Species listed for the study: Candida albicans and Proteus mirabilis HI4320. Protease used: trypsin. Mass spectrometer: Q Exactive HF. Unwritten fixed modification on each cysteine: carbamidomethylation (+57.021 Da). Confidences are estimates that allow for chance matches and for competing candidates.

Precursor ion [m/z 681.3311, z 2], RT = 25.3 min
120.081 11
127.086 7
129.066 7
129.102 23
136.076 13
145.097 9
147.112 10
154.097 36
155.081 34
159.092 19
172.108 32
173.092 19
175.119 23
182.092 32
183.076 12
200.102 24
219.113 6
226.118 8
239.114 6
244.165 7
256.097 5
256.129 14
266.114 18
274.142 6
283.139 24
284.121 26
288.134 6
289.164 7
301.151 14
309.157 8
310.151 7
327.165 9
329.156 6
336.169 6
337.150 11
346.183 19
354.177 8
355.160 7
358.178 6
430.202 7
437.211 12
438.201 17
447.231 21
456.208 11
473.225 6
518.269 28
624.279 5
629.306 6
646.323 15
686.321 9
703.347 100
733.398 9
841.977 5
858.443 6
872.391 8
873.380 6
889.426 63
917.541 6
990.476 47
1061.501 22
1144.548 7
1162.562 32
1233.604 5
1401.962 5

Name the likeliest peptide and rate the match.
* QATATWGQATGGGR - 0.99

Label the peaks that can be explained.
internal-AT-CO 145.097 | internal-AT-H2O 155.081 | W immonium 159.092 | a2 172.108 | internal-AT 173.092 | y1 175.119 | b2-H2O 182.092 | b2-NH3 183.076 | b2 200.102 | internal-TAT-H2O 256.129 | internal-TAT 274.142 | b3-H2O 283.139 | b3-NH3 284.121 | internal-TW 288.134 | y3 289.164 | b3 301.151 | y4-NH3 329.156 | y4 346.183 | b4-H2O 354.177 | b4-NH3 355.160 | y5-NH3 430.202 | y5 447.231 | b5-NH3 456.208 | y6 518.269 | y7-NH3 629.306 | y7 646.323 | y8-NH3 686.321 | y8 703.347 | y9-NH3 872.391 | y9 889.426 | y10 990.476 | y11 1061.501 | y12-H2O 1144.548 | y12 1162.562 | y13 1233.604

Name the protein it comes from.
TonB-dependent receptor (PMI0842, B4ETB0, Proteus mirabilis), residues 426 to 439.

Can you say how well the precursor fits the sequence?
-0.5 ppm, based on a calculated m/z of 681.3315.